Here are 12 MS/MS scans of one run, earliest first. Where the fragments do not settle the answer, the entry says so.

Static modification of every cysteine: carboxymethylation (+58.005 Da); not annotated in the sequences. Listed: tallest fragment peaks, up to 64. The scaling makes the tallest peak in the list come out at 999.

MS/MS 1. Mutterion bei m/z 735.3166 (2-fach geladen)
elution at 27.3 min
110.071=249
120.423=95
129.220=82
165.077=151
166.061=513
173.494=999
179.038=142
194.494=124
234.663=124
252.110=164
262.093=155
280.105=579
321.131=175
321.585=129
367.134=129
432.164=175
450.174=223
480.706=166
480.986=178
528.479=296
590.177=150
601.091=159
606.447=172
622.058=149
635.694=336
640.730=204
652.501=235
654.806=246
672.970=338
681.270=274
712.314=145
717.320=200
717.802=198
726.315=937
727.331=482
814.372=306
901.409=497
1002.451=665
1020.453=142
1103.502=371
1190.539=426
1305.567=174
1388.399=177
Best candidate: none found
Precursor neutral mass: 1468.619 Da

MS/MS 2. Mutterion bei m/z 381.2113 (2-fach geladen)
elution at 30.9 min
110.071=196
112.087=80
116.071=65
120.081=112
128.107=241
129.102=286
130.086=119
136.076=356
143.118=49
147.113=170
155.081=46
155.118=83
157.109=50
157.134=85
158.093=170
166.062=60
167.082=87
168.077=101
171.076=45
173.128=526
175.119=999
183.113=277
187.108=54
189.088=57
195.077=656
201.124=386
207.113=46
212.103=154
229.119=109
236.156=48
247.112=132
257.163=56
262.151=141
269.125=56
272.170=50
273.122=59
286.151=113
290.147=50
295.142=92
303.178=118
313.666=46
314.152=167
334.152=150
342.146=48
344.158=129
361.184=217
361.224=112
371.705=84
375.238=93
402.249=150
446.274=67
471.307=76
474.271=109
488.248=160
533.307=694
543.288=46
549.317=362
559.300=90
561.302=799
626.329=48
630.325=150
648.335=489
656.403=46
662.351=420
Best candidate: VTSIADR
Estimated probability: 95%
Calculated monoisotopic mass: 760.4079 Da
Precursor neutral mass: 760.408 Da
Peak annotations:
ion	m/z
immonium R-NH3	112.087
y(1)-H2O	157.109
y(1)-NH3	158.093
a(2)	173.128
y(1)	175.119
b(2)-H2O	183.113
b(2)	201.124
y(2)-NH3	273.122
y(2)	290.147
y(3)-NH3	344.158
y(3)	361.184
y(4)	474.271
y(5)-H2O	543.288
y(5)	561.302
y(6)	662.351

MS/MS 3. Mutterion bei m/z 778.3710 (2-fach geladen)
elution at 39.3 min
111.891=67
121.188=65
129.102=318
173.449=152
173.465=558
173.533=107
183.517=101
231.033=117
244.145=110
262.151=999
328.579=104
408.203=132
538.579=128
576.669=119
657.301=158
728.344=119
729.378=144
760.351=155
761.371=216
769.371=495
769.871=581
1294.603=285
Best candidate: unknown
Precursor neutral mass: 1554.727 Da

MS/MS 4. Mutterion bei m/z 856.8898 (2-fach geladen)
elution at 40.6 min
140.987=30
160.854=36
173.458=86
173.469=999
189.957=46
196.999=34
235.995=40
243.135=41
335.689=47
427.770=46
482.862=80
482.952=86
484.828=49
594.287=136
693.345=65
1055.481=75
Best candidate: IEGTQESQM(ox)VGSSSTR
Estimated probability: 90%
Calculated monoisotopic mass: 1711.7683 Da
Precursor neutral mass: 1711.765 Da
Peak annotations:
ion	m/z
b(2)	243.135
y(6)	594.287
y(7)	693.345
y(10)	1055.481

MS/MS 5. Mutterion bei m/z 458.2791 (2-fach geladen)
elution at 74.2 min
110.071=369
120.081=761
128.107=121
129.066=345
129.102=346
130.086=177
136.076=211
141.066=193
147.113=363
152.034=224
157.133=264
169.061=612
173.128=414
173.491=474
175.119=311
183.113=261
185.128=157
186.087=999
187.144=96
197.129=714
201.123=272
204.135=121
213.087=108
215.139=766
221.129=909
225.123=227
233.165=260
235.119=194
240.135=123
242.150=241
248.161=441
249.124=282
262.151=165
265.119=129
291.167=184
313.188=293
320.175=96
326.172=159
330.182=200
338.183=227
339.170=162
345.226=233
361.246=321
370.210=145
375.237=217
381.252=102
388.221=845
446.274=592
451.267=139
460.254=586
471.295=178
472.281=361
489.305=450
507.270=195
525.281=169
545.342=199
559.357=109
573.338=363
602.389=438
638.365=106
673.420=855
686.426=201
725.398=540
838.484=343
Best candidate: ELALQITK
Estimated probability: 98%
Calculated monoisotopic mass: 914.5437 Da
Precursor neutral mass: 914.544 Da
Peak annotations:
ion	m/z
y(1)-H2O	129.102
y(1)-NH3	130.086
y(1)	147.113
a(2)	215.139
b(2)-H2O	225.123
y(2)	248.161
int(ALQ)	313.188
y(3)	361.246
y(4)-H2O	471.295
y(4)-NH3	472.281
y(4)	489.305
y(5)	602.389
y(6)	673.420
Apparently also in the isolation window: GQVTFLSIHPSGK/3 at m/z 457.59, with b(2) 186.087, y(2) 204.135, y(3) 291.167, y(4) 388.221, y(5) 525.281, y(6) 638.365, y(7) 725.398, y(8) 838.484

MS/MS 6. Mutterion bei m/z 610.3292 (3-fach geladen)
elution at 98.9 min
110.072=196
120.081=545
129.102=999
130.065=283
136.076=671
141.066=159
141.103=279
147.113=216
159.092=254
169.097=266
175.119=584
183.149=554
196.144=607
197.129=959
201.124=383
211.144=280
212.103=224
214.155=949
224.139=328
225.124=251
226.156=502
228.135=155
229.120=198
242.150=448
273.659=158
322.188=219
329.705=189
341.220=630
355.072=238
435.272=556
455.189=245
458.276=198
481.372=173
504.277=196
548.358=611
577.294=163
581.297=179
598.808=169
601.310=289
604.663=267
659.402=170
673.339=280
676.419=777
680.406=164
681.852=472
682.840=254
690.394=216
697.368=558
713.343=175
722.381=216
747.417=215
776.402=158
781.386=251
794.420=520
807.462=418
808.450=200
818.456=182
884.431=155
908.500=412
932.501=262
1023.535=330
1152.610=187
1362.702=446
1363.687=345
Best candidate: QLPKPNQDTMQILFR
Estimated probability: 99%
Calculated monoisotopic mass: 1827.9665 Da
Precursor neutral mass: 1827.966 Da
Peak annotations:
ion	m/z
immonium F	120.081
y(1)	175.119
a(2)	214.155
b(2)-H2O	224.139
b(2)-NH3	225.124
b(2)	242.150
y(2)	322.188
y(3)	435.272
int(PNQD)	455.189
y(4)	548.358
b(10)^2	577.294
precursor-NH3^3	604.663
y(5)-NH3	659.402
y(11)-NH3^2	673.339
y(5)	676.419
y(11)^2	681.852
y(13)^2	794.420
y(6)	807.462
y(7)	908.500
y(8)	1023.535
y(11)	1362.702

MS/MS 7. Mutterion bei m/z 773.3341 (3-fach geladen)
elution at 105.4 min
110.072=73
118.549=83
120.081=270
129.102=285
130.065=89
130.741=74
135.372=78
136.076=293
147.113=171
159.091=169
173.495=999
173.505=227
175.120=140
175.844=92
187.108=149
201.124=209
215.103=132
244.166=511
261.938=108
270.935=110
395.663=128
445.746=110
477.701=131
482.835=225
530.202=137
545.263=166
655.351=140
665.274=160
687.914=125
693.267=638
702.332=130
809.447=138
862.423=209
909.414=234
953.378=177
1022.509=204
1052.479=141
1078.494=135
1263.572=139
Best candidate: HDYNYPYVDSSDFGLGEDPK
Estimated probability: 90%
Calculated monoisotopic mass: 2316.9811 Da
Precursor neutral mass: 2316.980 Da
Peak annotations:
ion	m/z
immonium H	110.072
immonium F	120.081
y(1)-H2O	129.102
immonium Y	136.076
y(1)	147.113
y(2)	244.166
b(6)^2	395.663
b(4)	530.202
y(5)	545.263
a(5)	665.274
b(5)	693.267
y(8)	862.423
b(7)	953.378

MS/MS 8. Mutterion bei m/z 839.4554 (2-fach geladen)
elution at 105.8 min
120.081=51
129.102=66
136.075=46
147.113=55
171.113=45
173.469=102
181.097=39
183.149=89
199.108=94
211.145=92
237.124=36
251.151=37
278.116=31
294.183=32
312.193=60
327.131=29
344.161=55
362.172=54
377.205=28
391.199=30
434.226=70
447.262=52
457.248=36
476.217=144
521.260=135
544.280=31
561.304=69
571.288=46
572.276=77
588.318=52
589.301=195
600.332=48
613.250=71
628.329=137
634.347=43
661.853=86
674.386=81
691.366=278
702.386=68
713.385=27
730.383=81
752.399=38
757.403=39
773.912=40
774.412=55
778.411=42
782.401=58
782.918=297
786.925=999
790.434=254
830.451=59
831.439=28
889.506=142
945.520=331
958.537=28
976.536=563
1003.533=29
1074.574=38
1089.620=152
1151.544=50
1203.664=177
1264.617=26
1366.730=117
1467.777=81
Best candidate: IPTYNISVVGLSGTEK
Estimated probability: 99%
Calculated monoisotopic mass: 1676.8985 Da
Precursor neutral mass: 1676.896 Da
Peak annotations:
ion	m/z
y(1)-H2O	129.102
immonium Y	136.075
y(1)	147.113
int(GL)	171.113
int(PT-H2O)	181.097
a(2)	183.149
int(PT)	199.108
b(2)	211.145
int(YN)	278.116
b(3)-H2O	294.183
b(3)	312.193
int(PTY-H2O)	344.161
int(PTY)	362.172
y(3)	377.205
int(YNI)	391.199
y(4)	434.226
b(4)-H2O	457.248
int(PTYN)	476.217
y(5)	521.260
a(5)	561.304
b(5)-H2O	571.288
b(5)-NH3	572.276
b(5)	589.301
y(6)	634.347
a(6)	674.386
y(7)	691.366
b(6)	702.386
y(15)-H2O^2	773.912
y(15)-NH3^2	774.412
y(15)^2	782.918
y(8)	790.434
precursor-H2O^2	830.451
y(9)	889.506
y(10)	976.536
y(11)	1089.620
y(12)	1203.664
y(13)	1366.730
y(14)	1467.777

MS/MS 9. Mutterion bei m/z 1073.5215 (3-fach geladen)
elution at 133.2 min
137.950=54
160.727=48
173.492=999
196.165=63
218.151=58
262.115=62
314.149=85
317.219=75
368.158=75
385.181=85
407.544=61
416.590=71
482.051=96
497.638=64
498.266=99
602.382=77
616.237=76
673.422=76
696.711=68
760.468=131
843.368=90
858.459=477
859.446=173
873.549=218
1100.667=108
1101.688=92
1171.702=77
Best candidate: ANQAIQMACQSLGEPGCTQAQVLSAATIVAK
Estimated probability: 90%
Calculated monoisotopic mass: 3217.5417 Da
Precursor neutral mass: 3217.543 Da
Peak annotations:
ion	m/z
y(2)	218.151
b(3)	314.149
y(3)	317.219
b(4)-NH3	368.158
b(4)	385.181
b(5)	498.266
y(6)	602.382
int(PGCTQA)	616.237
y(7)	673.422
y(8)	760.468
y(17)^2	858.459
y(9)	873.549
y(11)	1100.667
y(12)	1171.702

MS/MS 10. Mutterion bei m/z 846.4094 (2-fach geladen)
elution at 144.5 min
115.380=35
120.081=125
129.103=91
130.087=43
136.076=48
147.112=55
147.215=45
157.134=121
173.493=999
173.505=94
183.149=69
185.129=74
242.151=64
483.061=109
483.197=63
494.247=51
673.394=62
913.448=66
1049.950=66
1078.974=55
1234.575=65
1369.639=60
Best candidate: not identified
Precursor neutral mass: 1690.804 Da

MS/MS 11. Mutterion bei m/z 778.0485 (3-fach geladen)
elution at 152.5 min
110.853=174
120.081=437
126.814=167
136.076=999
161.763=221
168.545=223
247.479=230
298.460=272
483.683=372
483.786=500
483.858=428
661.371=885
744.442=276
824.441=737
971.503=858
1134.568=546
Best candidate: EPM(ox)IGVNQELAYFYPELFR
Estimated probability: 60%
Precursor neutral mass: 2331.124 Da
Peak annotations:
ion	m/z
immonium F	120.081
immonium Y	136.076
y(5)	661.371
y(6)	824.441
y(7)	971.503
y(8)	1134.568

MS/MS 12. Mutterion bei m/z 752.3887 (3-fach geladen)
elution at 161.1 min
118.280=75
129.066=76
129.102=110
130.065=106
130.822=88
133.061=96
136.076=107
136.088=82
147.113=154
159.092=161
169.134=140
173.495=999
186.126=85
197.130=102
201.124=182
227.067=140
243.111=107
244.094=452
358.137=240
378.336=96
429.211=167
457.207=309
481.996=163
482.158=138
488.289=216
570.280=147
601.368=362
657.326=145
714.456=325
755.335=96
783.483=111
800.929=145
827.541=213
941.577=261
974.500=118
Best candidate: DQNVLSPVNCWNLLLNQVK
Estimated probability: 99%
Calculated monoisotopic mass: 2254.1416 Da
Precursor neutral mass: 2254.144 Da
Peak annotations:
ion	m/z
y(1)-H2O	129.102
y(1)	147.113
immonium W	159.092
int(PV-CO)	169.134
int(PV)	197.130
int(LS)	201.124
b(2)-NH3	227.067
int(QN)	243.111
b(2)	244.094
b(3)	358.137
a(4)	429.211
b(4)	457.207
y(4)	488.289
y(5)	601.368
b(6)	657.326
y(6)	714.456
y(7)	827.541
y(8)	941.577

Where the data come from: The sample derives from Homo sapiens. BioID proximity labelling in immortalized human podocytes with BirA-tagged RhoA, Rac1 and Cdc42 baits. Baits cover wild-type, nucleotide-free and constitutively active forms to map interactors of each nucleotide state. Conditions of this sample: material: immortalized podocytes, streptavidin pulldown; treatment: BioID bait Rac1; genotype: nucleotide-free mutant. The digestion used trypsin. Note that the instrument was Orbitrap Fusion.